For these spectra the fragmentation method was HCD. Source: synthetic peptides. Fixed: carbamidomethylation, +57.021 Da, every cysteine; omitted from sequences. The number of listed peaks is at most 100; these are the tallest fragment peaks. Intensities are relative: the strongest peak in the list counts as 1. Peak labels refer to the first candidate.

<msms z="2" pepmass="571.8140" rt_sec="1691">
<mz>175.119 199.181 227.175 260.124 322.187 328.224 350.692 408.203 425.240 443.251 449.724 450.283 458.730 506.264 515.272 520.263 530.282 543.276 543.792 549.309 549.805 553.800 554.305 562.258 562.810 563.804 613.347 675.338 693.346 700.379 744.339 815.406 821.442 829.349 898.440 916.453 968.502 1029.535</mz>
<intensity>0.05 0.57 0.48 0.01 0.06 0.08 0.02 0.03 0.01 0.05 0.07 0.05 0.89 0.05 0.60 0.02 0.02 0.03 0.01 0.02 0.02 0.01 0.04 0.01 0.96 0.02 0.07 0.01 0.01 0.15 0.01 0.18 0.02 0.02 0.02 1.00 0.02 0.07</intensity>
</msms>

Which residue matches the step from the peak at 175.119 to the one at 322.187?
The separation is 147.068, consistent with phenylalanine (F) at residue mass 147.068.

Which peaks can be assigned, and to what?
175.119 -> y1, 322.187 -> y2, 450.283 -> y3, 613.347 -> y4, 700.379 -> y5, 350.692 -> y5^2, 815.406 -> y6, 408.203 -> y6^2, 916.453 -> y7, 458.730 -> y7^2, 1029.535 -> y8, 515.272 -> y8^2, 227.175 -> b2, 328.224 -> b3, 443.251 -> b4, 530.282 -> b5, 693.346 -> b6, 821.442 -> b7, 968.502 -> b8, 898.440 -> y7-H2O, 449.724 -> y7-H2O^2, 506.264 -> y8-H2O^2, 425.240 -> b4-H2O, 675.338 -> b6-H2O, 199.181 -> a2, 562.810 -> prec-H2O^2

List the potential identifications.
ILTDSYKFR (prob. 0.99)

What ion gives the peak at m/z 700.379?
Ion: y5. m/z: 700.379. Corresponds to the last 5 residues (SYKFR), charge 1+.

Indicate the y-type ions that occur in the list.
y1, y2, y3, y4, y5, y6, y7 and y8.

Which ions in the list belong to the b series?
b2, b3, b4, b5, b6, b7 and b8.

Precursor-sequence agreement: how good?
The calculated m/z is 571.8139, so the error is +0.3 ppm.